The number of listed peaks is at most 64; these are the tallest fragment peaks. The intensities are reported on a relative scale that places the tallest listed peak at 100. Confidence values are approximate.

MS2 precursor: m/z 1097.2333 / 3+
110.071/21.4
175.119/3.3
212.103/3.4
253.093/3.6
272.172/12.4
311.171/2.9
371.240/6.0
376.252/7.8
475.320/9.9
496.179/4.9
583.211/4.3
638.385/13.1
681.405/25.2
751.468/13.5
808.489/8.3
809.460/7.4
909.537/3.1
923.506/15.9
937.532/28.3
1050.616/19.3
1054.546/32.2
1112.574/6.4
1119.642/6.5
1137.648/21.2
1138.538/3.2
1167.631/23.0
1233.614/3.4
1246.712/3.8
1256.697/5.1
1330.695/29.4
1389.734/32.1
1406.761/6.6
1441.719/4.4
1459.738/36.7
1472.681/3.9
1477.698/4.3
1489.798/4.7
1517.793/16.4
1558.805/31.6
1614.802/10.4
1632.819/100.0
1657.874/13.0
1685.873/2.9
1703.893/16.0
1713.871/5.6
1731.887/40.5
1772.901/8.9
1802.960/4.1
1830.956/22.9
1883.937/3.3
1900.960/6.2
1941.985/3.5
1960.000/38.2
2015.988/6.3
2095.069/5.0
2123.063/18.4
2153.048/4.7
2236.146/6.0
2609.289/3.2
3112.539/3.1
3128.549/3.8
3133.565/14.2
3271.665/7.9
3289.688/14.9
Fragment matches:
m/z 175.119: y1 +R
m/z 272.172: y2 +P
m/z 371.240: y3 +V
m/z 681.405: y6 +PNV
m/z 809.460: y7 +Q
m/z 923.506: y8 +N
m/z 1054.546: y9 +M
m/z 1167.631: y10 +I
m/z 1330.695: y11 +Y
m/z 1459.738: y12 +E
m/z 1558.805: y13 +V
m/z 1657.874: y14 +V
m/z 1772.901: y15 +D
m/z 1900.960: y16 +Q
m/z 2015.988: y17 +D
m/z 2153.048: y18 +H
m/z 376.252: b1 +[TMTpro]-A
m/z 475.320: b2 +V
m/z 638.385: b3 +Y
m/z 751.468: b4 +L
m/z 808.489: b5 +G
m/z 937.532: b6 +E
m/z 1050.616: b7 +L
m/z 1137.648: b8 +S
m/z 1389.734: b10 +HD
m/z 1517.793: b11 +Q
m/z 1632.819: b12 +D
m/z 1731.887: b13 +V
m/z 1830.956: b14 +V
m/z 1960.000: b15 +E
m/z 2123.063: b16 +Y
m/z 2236.146: b17 +I
m/z 2609.289: b20 +MNQ
m/z 1441.719: y12-18
m/z 1883.937: y16-17
m/z 1119.642: b8-18
m/z 1256.697: b9-18
m/z 1614.802: b12-18
m/z 1713.871: b13-18
m/z 1941.985: b15-18
m/z 909.537: a6
m/z 1489.798: a11
m/z 1703.893: a13
m/z 1802.960: a14
m/z 2095.069: a16
m/z 3289.688: p
m/z 212.103: int. PN
m/z 253.093: int. HD
m/z 311.171: int. PNV
m/z 496.179: int. HDQD
m/z 110.071: imm H
Peptide call: [TMTpro]-AVYLGELSHDQDVVEYIMNQPNVVPR
Confidence: near certain, 99%
Mods: a TMTpro tag on the N-terminus; Molecular formula: C140[13C]7H230N36[15N]2O45S; Calculated monoisotopic mass: 3288.6774 Da; Mass error: +0.2 ppm; Bonds covered: 23 of 25; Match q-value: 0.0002; Measured neutral mass: 3288.678 Da; Order not shown by the fragments: P21-V23

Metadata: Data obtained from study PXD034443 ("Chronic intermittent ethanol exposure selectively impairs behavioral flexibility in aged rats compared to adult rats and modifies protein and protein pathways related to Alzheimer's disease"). Sampled organism(s): Rattus norvegicus. Conditions of this sample: material: hippocampus; time: young adult (8 weeks old at start); tmt mix: ethanol gavage and water gavage rats; fraction: 1. Peptides were generated by digestion with trypsin. Instrument: Q Exactive HF.